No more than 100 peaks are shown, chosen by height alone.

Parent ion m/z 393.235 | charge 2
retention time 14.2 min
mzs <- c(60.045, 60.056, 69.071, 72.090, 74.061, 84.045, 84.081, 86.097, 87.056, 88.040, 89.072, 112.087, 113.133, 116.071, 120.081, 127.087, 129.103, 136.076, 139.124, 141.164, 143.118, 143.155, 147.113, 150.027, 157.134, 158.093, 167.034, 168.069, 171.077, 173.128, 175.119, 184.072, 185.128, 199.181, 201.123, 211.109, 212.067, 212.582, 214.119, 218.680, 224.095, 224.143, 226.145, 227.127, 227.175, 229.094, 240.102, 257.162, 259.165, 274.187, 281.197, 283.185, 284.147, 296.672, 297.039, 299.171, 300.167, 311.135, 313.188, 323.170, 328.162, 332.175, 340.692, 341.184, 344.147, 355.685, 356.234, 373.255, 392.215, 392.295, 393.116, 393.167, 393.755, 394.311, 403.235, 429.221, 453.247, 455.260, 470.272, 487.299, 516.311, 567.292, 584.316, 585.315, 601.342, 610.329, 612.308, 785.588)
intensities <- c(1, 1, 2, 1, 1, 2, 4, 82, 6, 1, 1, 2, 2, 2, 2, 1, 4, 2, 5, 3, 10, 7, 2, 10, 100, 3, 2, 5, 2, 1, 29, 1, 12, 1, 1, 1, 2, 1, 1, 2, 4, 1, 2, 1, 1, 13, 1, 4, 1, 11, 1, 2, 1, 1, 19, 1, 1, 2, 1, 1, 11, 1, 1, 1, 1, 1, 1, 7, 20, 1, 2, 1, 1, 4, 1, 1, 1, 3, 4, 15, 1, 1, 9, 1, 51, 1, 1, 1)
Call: AINNVVR
Chance of being right: 99%
Theoretical neutral mass: 784.4555 Da; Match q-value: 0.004; Protein: Collagen alpha-2(VI) chain (Col6a2, Q02788); Taxon: Mus musculus; Observed mass: 784.455 Da; Residues the ladder does not order: A1-I2
Fragment annotation: 157.134 a2; 86.097 imm(L/I); 601.342 y5; 175.119 y1; 487.299 y4; 229.094 internal NN; 185.128 b2; 328.162 internal NNV; 274.187 y2; 584.316 y5-NH3; 373.255 y3; 87.056 imm(N); 470.272 y4-NH3; 257.162 y2-NH3; 158.093 y1-NH3; 112.087 imm(R-NH3); 214.119 internal NV; 299.171 b3; 313.188 internal NVV; 585.315 y5-NH3 M+1

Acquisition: The sample derives from Mus musculus. The sample: strain: C57BL/6; material: knee joint cartilage; health: osteoarthritis (anterior cruciate ligament transection). Proteins were subjected to digestion with trypsin. The mass spectrometer was Q Exactive HF.